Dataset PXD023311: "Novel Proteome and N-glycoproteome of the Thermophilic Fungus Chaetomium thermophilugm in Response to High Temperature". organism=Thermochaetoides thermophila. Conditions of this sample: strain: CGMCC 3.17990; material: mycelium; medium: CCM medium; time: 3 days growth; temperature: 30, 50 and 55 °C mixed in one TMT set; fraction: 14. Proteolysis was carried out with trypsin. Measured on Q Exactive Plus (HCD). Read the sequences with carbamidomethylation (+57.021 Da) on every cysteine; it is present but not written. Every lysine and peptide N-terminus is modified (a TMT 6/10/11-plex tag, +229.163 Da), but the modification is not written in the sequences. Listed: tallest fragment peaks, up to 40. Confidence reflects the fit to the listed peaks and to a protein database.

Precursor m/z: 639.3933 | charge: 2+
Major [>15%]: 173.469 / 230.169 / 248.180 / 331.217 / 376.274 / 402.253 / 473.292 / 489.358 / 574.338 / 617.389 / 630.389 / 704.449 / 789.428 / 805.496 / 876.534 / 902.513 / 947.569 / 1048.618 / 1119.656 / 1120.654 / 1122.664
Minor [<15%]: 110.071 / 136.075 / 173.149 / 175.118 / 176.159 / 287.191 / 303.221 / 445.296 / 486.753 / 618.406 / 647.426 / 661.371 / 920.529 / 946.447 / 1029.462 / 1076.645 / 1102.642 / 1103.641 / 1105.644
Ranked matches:
* TAATSQLK: very strong
Calculated monoisotopic mass: 1276.7756 Da
Intensity explained: 48%
Bonds covered: 7 of 7
Order not fixed by the main ion series: none
Peak labels: 376.274 = y1, 489.358 = y2, 704.449 = y4, 805.496 = y5, 876.534 = y6, 947.569 = y7, 331.217 = b1, 402.253 = b2, 473.292 = b3, 574.338 = b4, 661.371 = b5, 789.428 = b6, 902.513 = b7, 303.221 = a1, 445.296 = a3, 630.389 = prec-H2O(2+), 230.169 = tag ion